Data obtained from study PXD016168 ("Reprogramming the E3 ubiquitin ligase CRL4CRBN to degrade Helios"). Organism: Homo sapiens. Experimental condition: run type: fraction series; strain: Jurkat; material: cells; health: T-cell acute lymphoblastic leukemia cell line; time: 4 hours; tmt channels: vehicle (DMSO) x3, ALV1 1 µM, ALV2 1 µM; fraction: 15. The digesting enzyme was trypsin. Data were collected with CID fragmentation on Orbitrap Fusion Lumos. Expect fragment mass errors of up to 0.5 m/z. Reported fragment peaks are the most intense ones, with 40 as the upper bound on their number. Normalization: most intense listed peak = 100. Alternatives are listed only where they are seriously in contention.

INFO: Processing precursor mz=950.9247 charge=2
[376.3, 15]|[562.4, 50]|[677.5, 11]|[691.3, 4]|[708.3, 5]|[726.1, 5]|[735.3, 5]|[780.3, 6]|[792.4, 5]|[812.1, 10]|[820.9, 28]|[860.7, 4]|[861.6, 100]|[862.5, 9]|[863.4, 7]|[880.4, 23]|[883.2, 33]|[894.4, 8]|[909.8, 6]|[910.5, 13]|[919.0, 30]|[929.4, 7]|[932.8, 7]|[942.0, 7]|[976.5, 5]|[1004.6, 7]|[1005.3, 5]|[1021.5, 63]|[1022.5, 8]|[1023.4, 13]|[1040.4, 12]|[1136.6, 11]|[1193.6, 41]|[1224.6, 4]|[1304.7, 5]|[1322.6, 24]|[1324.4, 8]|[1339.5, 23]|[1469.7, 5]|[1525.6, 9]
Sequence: LFGNM(ox)EGDC(cam)PSDWK(tmt)
Certainty: 99%
Modified residues: oxidation on M5, carbamidomethylation on C9 and a TMT 6/10/11-plex tag on K14
Theoretical neutral mass: 1899.8334 Da
Precursor mass error: +0.7 ppm
Intensity explained: 78%
Bonds covered: 12 of 13
Source protein: Transferrin receptor protein 1 (TFRC, P02786)
Position in protein: 345-358
Species: Homo sapiens
Precursor neutral mass: 1899.835 Da
Order taken from the database: P10-S11
Matched peaks: 376.3 y1, 562.4 y2, 677.5 y3, 861.6 y5, 1021.5 y6, 1136.6 y7, 1193.6 y8, 1322.6 y9, 1469.7 y10, 735.3 y10++, 792.4 y11++, 820.9 y12++, 894.4 y13++, 708.3 b6, 880.4 b8, 1040.4 b9, 1224.6 b11, 1339.5 b12, 1525.6 b13, 1004.6 y6-NH3, 1304.7 y9-H2O, 812.1 y12-H2O++, 691.3 b6-NH3, 1023.4 b9-NH3, 942.0 p-H2O++, 862.5 y5 isotope